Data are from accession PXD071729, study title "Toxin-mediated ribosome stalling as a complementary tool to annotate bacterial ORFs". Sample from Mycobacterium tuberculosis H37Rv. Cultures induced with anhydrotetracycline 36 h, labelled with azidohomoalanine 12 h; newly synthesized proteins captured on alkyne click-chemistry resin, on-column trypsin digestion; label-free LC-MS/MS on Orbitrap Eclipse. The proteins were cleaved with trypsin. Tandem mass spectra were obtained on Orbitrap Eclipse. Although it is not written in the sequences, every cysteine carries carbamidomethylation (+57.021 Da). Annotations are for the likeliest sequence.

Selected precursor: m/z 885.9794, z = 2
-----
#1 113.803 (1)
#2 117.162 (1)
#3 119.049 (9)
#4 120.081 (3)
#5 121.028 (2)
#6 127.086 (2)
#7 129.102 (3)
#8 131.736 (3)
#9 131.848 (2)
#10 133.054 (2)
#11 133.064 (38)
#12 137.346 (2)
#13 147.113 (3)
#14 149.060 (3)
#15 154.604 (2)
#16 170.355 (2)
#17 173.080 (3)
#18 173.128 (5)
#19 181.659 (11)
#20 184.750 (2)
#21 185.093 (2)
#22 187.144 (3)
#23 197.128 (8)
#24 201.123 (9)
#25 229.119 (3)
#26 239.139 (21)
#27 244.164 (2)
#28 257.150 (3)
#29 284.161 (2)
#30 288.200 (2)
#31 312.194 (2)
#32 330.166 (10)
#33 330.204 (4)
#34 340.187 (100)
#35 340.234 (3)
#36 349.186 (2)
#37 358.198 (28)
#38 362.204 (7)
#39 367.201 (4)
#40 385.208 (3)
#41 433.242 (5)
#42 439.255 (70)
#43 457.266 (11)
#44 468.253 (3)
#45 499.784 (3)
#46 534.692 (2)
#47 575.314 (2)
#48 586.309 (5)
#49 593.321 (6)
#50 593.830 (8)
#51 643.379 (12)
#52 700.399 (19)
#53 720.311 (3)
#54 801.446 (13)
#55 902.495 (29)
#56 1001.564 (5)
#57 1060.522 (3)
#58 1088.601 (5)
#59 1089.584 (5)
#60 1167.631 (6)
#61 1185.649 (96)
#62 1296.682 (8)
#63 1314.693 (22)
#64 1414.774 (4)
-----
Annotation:
  147.113 y1 +K
  362.204 y4 +GSA
  433.242 y5 +A
  643.379 y7 +PI
  700.399 y8 +G
  801.446 y9 +T
  902.495 y10 +T
  1001.564 y11 +V
  1088.601 y12 +S
  1185.649 y13 +P
  1314.693 y14 +E
  257.150 b2 +[Acetyl]-TI
  358.198 b3 +T
  457.266 b4 +V
  586.309 b5 +E
  129.102 y1-H2O
  201.123 y2-NH3
  1167.631 y13-H2O
  1296.682 y14-H2O
  239.139 b2-H2O
  340.187 b3-H2O
  439.255 b4-H2O
  330.204 a3
  185.093 internal-PS
  229.119 internal-VE
  284.161 internal-PSV
  330.166 internal-TVE
  385.208 internal-PSVT
Candidate sequences:
* [Acetyl]-TITVEPSVTTGPIAGSAK [secure]
Modified residues: acetylation on the N-terminus | Formula: C77H131N19O28 | Theoretical neutral mass: 1769.9411 Da | Mass error: +1.8 ppm | Matched intensity: 76% | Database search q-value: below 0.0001 | Source protein: Phosphomethylpyrimidine synthase (thiC, P9WG79) | Location: 2-19